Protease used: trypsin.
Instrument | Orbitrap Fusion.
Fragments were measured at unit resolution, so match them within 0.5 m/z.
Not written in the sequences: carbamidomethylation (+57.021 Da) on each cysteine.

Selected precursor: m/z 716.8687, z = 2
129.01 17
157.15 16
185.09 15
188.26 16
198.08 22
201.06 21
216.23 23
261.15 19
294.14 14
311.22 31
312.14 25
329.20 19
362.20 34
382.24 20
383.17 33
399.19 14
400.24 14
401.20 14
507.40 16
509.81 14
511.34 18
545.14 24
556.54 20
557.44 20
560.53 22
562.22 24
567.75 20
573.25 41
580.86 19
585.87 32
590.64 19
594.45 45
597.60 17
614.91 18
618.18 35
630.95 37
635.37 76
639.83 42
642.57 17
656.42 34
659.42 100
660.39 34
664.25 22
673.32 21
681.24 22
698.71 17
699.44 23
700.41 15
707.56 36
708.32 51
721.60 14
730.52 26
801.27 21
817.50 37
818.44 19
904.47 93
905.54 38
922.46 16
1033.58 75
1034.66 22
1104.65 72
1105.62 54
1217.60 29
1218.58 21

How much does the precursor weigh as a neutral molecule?
1431.723 Da; that is (m/z − 1.00728) times 2.

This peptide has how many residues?
14 residues long.

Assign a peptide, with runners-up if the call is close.
QSIAESSAPSITNK - high, 99%

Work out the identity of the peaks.
261.15 [y2], 362.20 [y3], 562.22 [y5], 659.42 [y6], 730.52 [y7], 817.50 [y8], 904.47 [y9], 1033.58 [y10], 1104.65 [y11], 1217.60 [y12], 216.23 [b2], 329.20 [b3], 400.24 [b4], 129.01 [y1-H2O], 198.08 [b2-H2O], 311.22 [b3-H2O], 382.24 [b4-H2O], 383.17 [b4-NH3], 511.34 [b5-H2O], 188.26 [a2], 708.32 [p-H2O^2+], 660.39 [y6 13C], 818.44 [y8 13C], 905.54 [y9 13C], 1034.66 [y10 13C], 1105.62 [y11 13C], 1218.58 [y12 13C]

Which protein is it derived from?
CRM-domain containing factor CFM2, chloroplastic (CFM2, Q8L7C2), residues 286 to 299; the same sequence is also encoded elsewhere (other genes: 1).